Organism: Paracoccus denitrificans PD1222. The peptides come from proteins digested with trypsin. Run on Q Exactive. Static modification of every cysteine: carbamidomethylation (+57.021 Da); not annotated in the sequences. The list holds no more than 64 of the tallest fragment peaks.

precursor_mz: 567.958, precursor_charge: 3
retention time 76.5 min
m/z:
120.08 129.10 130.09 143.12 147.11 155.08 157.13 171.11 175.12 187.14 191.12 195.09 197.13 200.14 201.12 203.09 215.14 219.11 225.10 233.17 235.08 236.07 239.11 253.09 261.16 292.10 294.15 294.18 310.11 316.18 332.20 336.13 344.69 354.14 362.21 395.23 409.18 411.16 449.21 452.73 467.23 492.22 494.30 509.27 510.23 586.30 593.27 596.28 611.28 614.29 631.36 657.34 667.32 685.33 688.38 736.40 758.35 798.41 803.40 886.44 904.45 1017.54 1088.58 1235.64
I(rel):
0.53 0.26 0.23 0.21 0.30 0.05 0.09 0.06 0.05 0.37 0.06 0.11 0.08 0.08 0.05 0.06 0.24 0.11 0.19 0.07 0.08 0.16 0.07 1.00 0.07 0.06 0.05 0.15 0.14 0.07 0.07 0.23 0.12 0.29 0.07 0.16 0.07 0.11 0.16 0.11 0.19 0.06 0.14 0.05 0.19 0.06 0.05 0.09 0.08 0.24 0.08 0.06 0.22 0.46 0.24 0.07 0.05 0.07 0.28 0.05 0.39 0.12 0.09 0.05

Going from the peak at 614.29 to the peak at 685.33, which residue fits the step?
Between the peaks lies a gap of 71.04, matching alanine (A), for which the residue mass is 71.04.

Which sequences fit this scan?
DHTLFALTDGHVTFK
Reliability: almost certain

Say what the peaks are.
mz,ion
120.08,imm F
129.10,y1-H2O
130.09,y1-NH3
147.11,y1
187.14,internal TL-CO
191.12,internal FA-CO
195.09,internal GH
197.13,internal TL-H2O
201.12,internal VT
215.14,internal TL
219.11,internal FA
225.10,a2
233.17,internal LF-CO
235.08,b2-H2O
239.11,internal HT
253.09,b2
261.16,internal LF
294.15,internal GHV
294.18,y2
310.11,internal DGH
316.18,y5²⁺
332.20,internal LFA
336.13,b3-H2O
344.69,y6²⁺
354.14,b3
362.21,internal TLF
395.23,y3
409.18,internal DGHV
411.16,internal TDGH
449.21,b4-H2O
452.73,y8²⁺
467.23,b4
494.30,y4
509.27,y9²⁺
586.30,a5
596.28,b5-H2O
614.29,b5
631.36,y5
657.34,a6
667.32,b6-H2O
685.33,b6
688.38,y6
798.41,b7
803.40,y7
886.44,y8-H2O
904.45,y8
1017.54,y9
1088.58,y10
1235.64,y11